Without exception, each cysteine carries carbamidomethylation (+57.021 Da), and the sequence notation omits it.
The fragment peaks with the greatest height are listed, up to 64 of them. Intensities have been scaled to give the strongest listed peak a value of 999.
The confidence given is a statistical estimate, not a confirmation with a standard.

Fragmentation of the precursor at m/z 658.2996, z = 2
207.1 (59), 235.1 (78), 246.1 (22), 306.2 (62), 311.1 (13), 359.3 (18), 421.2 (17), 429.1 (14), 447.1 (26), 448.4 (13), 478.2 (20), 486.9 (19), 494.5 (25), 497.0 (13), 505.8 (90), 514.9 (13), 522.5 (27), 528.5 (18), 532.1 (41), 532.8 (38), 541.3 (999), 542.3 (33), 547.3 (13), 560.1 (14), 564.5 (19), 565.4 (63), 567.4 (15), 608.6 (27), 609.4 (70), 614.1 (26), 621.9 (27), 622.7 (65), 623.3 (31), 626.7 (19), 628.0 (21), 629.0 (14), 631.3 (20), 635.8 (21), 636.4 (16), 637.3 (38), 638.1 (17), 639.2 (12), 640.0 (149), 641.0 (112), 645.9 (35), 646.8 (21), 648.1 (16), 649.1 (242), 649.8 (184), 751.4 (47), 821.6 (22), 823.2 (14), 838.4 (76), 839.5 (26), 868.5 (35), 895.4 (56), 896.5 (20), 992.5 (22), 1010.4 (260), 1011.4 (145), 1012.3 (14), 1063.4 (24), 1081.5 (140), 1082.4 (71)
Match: AYAN[+0.9840]GSNDYLAR, probability 99%
Modifications: deamidation on N4
Theoretical neutral mass: 1314.5840 Da
Precursor error: +0.5 ppm
Bonds covered: 9 of 11
Neutral mass: 1314.585 Da
Fragment ions:
207.1 a2
235.1 b2
246.1 y2
306.2 b3
359.3 y3
478.2 b5
505.8 y9^2
541.3 y10^2
622.7 y11^2
637.3 y5
638.1 y5 M+1
649.1 parent-H2O^2
751.4 y6
838.4 y7
839.5 y7 M+1
895.4 y8
896.5 y8 M+1
992.5 y9-H2O
1010.4 y9
1011.4 y9 M+1
1063.4 y10-H2O
1081.5 y10
1082.4 y10 M+1

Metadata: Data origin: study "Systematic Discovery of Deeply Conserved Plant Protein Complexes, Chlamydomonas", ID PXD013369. The sample originates from Chlamydomonas reinhardtii. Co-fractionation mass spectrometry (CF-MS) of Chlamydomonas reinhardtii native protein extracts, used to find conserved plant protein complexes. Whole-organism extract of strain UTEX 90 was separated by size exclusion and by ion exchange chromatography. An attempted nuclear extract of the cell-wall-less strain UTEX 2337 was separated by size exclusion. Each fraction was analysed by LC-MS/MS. Experimental condition: run type: fraction series; strain: UTEX 2337 (cell wall-less); material: whole cells; extract: nuclear extract (CelLytic PN kit); method: size exclusion fractionation (BioSep-SEC-s4000), Orbitrap Fusion; fraction: 14. Protein digestion was performed with trypsin. Fragments were measured at unit resolution, so match them within 0.5 m/z.